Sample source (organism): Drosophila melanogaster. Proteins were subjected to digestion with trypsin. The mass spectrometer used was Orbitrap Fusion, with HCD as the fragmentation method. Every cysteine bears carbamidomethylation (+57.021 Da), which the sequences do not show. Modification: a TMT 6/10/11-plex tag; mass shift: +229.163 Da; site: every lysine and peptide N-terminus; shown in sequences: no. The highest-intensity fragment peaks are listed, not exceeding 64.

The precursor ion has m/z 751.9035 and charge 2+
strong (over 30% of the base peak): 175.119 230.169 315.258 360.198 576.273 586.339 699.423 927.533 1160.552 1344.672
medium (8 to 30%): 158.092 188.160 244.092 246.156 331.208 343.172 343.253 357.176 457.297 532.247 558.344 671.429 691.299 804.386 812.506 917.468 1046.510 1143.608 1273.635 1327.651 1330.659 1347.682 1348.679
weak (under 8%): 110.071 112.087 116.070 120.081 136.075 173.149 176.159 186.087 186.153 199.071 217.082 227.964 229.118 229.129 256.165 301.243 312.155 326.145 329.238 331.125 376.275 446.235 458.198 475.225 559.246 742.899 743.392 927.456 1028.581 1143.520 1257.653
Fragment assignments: 175.119 (y1); 246.156 (y2); 360.198 (y3); 475.225 (y4); 576.273 (y5); 691.299 (y6); 804.386 (y7); 917.468 (y8); 1046.510 (y9); 1160.552 (y10); 343.253 (b1); 457.297 (b2); 586.339 (b3); 699.423 (b4); 812.506 (b5); 927.533 (b6); 1028.581 (b7); 1143.608 (b8); 1257.653 (b9); 158.092 (y1-NH3); 229.129 (y2-NH3); 343.172 (y3-NH3); 458.198 (y4-NH3); 559.246 (y5-NH3); 1143.520 (y10-NH3); 315.258 (a1); 558.344 (a3); 671.429 (a4); 742.899 (parent-H2O++); 743.392 (parent-NH3++); 186.087 (NA internal); 199.071 (DT-H2O internal); 217.082 (DT internal); 229.118 (LD internal); 244.092 (NE internal); 331.125 (TDN internal); 357.176 (NEI internal); 112.087 (R-NH3 immonium); 230.169 (cleaved tag)
Sequences that fit:
1) INEILDTDNAR - confident
Chemical formula: C60[13C]4H108N17[15N]O23; Calculated mass: 1501.7939 Da; Precursor error: -1.0 ppm; Intensity explained: 78%; From protein: Short stop, isoform H (shot, A1Z9J3); Residues: 7167-7177; Organism: Drosophila melanogaster; Order not fixed by the main ion series: none